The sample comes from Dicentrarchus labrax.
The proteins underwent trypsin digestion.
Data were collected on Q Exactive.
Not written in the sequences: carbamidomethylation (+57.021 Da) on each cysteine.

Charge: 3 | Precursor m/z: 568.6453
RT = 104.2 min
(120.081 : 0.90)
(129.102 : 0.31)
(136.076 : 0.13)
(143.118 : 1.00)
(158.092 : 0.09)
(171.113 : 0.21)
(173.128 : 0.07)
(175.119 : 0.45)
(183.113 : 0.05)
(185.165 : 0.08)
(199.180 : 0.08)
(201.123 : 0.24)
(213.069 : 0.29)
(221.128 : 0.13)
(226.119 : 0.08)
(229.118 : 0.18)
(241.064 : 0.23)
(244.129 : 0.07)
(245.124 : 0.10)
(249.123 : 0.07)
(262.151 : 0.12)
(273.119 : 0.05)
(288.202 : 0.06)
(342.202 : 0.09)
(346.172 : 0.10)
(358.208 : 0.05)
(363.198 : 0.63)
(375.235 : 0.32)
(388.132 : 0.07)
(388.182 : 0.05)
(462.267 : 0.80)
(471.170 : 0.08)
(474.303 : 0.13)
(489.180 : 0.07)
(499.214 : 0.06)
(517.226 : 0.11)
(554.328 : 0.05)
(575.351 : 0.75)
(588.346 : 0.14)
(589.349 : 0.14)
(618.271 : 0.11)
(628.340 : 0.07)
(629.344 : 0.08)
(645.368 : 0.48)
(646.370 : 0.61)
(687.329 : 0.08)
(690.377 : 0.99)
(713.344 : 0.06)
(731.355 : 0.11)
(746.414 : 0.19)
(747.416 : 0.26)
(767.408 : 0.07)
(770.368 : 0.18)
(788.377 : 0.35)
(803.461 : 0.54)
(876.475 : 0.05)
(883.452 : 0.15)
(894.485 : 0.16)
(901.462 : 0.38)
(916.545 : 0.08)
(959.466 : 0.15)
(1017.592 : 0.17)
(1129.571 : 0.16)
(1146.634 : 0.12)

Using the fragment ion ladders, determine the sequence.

With a charge of 3+, the precursor at m/z 568.6453 amounts to 1702.914 Da as a neutral molecule.

y series, read from the C-terminus, starting from water plus a proton (19.018):
y1 175.119: +156.101 = R
y2 262.151: +87.032 = S
y3 363.198: +101.047 = T
y4 462.267: +99.069 = V
y5 575.351: +113.084 = L/I
y6 690.377: +115.026 = D
y7 803.461: +113.084 = L/I
y8 916.545: +113.084 = L/I
y9 1017.592: +101.047 = T
y10 1146.634: +129.042 = E
How far from the last y ion to MH+? 557.29 = unidentified residues

b ions, from the N-terminus, starting at a proton (1.007):
b2 171.113: +170.106 = a mass that would fit A + V, or G + L/I
b? 687.329: +516.216 = unidentified residues
b? 788.377: +101.048 = T
b? 901.462: +113.085 = L/I
b? 1129.571: +228.109 = a mass that would fit D + L/I, or E + V, or M + P

b 171.113 plus y 1146.634 differs from the neutral mass plus two protons by 387.18 = unidentified residues

From these steps alone: <170.106><387.18>ETLLDLVTSR. Any L could be I.

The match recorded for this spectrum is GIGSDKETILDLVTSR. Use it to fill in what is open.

Gap 170.106 -> GI (170.106)
Gap 387.18 -> GSDK (387.175)
Calculated mass 1702.910 Da; observed 1702.914 Da.

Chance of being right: 99%
Peak assignments: a2 143.118; y1-NH3 158.092; b2 171.113; internal-VT-CO 173.128; y1 175.119; internal-VT-H2O 183.113; internal-VT 201.123; internal-LD 229.118; internal-DK 244.129; y2-NH3 245.124; y2 262.151; internal-ILD 342.202; y3-NH3 346.172; y3 363.198; internal-GSDK 388.182; y4 462.267; y5 575.351; b7 687.329; y6 690.377; y14 2+ 767.408; b8-H2O 770.368; b8 788.377; y7 803.461; b9-H2O 883.452; b9 901.462; y8 916.545; y9 1017.592; b11 1129.571; y10 1146.634